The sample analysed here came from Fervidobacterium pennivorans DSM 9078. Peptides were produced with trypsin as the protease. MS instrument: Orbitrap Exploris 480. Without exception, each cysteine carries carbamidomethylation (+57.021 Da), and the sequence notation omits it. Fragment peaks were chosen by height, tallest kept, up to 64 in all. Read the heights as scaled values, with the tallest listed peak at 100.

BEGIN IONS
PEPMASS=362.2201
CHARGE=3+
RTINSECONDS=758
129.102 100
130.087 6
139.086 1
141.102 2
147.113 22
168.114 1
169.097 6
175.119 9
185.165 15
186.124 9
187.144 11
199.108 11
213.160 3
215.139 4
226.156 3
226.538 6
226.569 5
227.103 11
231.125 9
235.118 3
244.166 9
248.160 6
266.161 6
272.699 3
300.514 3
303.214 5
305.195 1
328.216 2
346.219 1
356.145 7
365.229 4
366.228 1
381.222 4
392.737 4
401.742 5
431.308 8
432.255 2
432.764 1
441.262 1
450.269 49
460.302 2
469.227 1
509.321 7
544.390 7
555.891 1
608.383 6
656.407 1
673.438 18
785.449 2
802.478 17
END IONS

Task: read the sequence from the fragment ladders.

At charge 3+, a precursor m/z of 362.2201 gives a neutral mass of 1083.638 Da.

y series, C-terminal end first, starting from the mass of water plus a proton (19.018):
y1 175.119: +156.101 = R
y2 303.214: +128.095 = K
y3 431.308: +128.094 = K
y4 544.390: +113.082 = L/I
y5 673.438: +129.048 = E
y6 802.478: +129.040 = E
Last y ion to MH+: 282.17 = a stretch that the mass alone does not identify

Partial sequence: (282.17 Da)EELKKR. L is written for L/I.

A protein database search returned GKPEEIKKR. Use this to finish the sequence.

282.17 = GKP (calculated 282.169)
Total: 1083.640 Da calculated, 1083.638 Da from the precursor.

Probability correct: 0.99
Fragment annotation: y1 +R = 175.119; y2 +K = 303.214; y3 +K = 431.308; y4 +I = 544.390; y4^2 = 272.699; y5 +E = 673.438; y6 +E = 802.478; y6^2 = 401.742; y7^2 +P = 450.269; y7^3 = 300.514; b2 +GK = 186.124; y5-NH3 = 656.407; y5-H2O^2 = 328.216; y6-NH3 = 785.449; y6-H2O^2 = 392.737; y7-H2O^2 = 441.262; b2-H2O = 168.114; b2-NH3 = 169.097; internal-PEE = 356.145; internal-PEEI = 469.227